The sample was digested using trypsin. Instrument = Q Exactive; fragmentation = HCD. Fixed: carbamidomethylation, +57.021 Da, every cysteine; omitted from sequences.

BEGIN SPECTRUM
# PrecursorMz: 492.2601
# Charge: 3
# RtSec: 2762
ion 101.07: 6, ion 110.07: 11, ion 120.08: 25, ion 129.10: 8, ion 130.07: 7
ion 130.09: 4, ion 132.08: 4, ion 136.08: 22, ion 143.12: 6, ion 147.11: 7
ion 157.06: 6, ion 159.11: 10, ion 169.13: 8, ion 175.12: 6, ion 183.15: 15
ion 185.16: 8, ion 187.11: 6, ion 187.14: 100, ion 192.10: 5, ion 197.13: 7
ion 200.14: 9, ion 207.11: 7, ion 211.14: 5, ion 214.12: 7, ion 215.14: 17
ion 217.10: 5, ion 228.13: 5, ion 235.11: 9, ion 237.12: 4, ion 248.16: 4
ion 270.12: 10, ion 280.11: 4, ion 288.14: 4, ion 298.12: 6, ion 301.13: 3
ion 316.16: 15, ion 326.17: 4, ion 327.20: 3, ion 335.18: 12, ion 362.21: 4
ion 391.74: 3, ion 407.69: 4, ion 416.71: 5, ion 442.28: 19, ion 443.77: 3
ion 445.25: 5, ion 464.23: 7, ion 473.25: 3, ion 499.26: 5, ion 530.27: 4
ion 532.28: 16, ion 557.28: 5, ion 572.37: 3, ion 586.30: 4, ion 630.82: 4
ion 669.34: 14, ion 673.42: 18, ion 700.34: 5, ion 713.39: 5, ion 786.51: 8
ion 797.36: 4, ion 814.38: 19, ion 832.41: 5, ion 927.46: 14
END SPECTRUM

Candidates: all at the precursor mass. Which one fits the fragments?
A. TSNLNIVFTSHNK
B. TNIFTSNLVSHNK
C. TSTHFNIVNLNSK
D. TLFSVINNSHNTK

Which one? D, TLFSVINNSHNTK. For the b and y ions, the match counts are 2 for A, 1 for B, 1 for C and 13 for D.

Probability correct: 99%
Matched peaks:
* 147.11 = y1+
* 248.16 = y2+
* 499.26 = y4+
* 586.30 = y5+
* 700.34 = y6+
* 814.38 = y7+
* 407.69 = y7++
* 927.46 = y8+
* 464.23 = y8++
* 630.82 = y11++
* 215.14 = b2+
* 362.21 = b3+
* 557.28 = b10++
* 129.10 = y1-H2O+
* 130.09 = y1-NH3+
* 797.36 = y7-NH3+
* 197.13 = b2-H2O+
* 187.14 = a2+
* 159.11 = internal SV-CO
* 187.11 = internal SV
* 200.14 = internal IN-CO
* 207.11 = internal FS-CO
* 217.10 = internal FS-H2O
* 228.13 = internal IN
* 235.11 = internal FS
* 327.20 = internal VIN
* 110.07 = imm H
* 120.08 = imm F